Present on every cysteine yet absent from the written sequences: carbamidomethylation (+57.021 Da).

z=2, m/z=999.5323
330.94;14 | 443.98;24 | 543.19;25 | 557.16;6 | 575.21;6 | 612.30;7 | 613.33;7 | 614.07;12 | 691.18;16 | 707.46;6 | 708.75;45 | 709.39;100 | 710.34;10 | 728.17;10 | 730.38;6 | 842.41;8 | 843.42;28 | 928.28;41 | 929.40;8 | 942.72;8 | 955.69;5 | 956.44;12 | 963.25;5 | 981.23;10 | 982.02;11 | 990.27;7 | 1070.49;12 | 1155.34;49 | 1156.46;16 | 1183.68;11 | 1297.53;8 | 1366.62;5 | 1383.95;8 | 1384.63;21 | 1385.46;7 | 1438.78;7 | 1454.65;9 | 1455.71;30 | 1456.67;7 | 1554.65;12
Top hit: no peptide assigned
Precursor neutral mass: 1997.050 Da

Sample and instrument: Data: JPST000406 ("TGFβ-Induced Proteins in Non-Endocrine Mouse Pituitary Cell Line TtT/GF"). Sample source (organism): Mus musculus. Recorded for this sample: strain: TtT/GF; material: cultured cells; silac mix: vehicle (light) and TGFβ (heavy); fraction: fraction 19. Proteins were subjected to digestion with trypsin. MS instrument: LTQ Orbitrap. The fragment scans are low resolution (about ±0.5 m/z).